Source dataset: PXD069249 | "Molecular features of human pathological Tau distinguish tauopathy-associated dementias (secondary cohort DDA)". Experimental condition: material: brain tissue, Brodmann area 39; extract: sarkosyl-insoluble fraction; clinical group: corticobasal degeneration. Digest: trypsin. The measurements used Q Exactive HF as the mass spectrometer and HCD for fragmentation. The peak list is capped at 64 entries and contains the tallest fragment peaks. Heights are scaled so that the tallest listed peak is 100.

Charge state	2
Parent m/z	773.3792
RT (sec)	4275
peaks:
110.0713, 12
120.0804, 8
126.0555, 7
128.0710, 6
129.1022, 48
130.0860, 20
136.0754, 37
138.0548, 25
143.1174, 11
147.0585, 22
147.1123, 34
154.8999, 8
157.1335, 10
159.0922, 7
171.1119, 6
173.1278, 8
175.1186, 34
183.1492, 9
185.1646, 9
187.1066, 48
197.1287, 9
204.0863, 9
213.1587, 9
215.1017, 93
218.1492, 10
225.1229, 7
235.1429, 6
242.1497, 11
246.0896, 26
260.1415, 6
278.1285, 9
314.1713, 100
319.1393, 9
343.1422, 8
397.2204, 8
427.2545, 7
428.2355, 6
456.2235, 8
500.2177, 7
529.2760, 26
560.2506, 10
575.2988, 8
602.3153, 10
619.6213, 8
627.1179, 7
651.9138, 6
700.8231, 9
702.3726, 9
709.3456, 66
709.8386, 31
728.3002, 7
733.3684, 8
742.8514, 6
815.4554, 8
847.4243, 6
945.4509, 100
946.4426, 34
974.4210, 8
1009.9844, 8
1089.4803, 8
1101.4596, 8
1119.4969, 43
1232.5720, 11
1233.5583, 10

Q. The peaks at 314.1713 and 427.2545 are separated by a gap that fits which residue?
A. The gap equals 113.0832 and corresponds to leucine or isoleucine (L/I), which has a residue mass of 113.0841.

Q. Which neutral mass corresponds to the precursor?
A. 1544.744 Da, which is the difference m/z − 1.00728 multiplied by 2.

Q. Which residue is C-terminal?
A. Lysine [K].

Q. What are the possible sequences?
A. DVVIC[+71.0371]PDASLEDAK (confidence 0.99)

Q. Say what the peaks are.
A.
mz,ion
147.1123,y1
218.1492,y2
575.2988,y5
733.3684,y7
945.4509,y9
1119.4969,y10
560.2506,y10++
1232.5720,y11
215.1017,b2
314.1713,b3
427.2545,b4
129.1022,y1-H2O
130.0860,y1-NH3
187.1066,a2
185.1646,int(VI-CO)
213.1587,int(VI)
500.2177,int(IC[+71.0371]PD)

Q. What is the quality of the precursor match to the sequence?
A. Theory gives m/z 773.3769; the error is then +3.0 ppm.